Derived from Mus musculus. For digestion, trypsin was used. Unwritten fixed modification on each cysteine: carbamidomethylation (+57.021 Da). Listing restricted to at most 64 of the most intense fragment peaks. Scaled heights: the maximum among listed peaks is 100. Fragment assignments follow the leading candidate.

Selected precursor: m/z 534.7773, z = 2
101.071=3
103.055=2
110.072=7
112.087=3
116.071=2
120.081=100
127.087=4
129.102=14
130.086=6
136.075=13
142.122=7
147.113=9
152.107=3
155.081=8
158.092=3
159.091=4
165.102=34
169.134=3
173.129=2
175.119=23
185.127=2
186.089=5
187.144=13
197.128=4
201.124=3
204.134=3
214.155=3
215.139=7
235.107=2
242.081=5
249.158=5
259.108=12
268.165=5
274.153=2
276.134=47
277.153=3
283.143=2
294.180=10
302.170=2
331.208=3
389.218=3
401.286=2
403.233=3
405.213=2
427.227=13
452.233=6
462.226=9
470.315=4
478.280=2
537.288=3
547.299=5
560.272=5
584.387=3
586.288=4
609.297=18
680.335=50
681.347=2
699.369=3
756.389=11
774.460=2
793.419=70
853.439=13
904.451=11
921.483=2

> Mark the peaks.
y1+ at 175.119, y4+ at 462.226, y5+ at 609.297, y6+ at 680.335, y7+ at 793.419, y8+ at 921.483, b2+ at 276.134, b3+ at 389.218, y1-NH3+ at 158.092, y8-NH3+ at 904.451, y8-H2O++ at 452.233, b2-NH3+ at 259.108, int IA at 185.127, int FS at 235.107, imm(Q) at 101.071, imm(R-NH3) at 112.087, imm(F) at 120.081

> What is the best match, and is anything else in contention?
FQIAFSAER
P(correct): 0.99
Competing matches: none
Probable co-eluting peptide: LTPGLYEFK (2+), giving y1+ at 147.113, b2+ at 215.139, y2+ at 294.180, y4+ at 586.288, y5+ at 699.369, y6+ at 756.389, y7+ at 853.439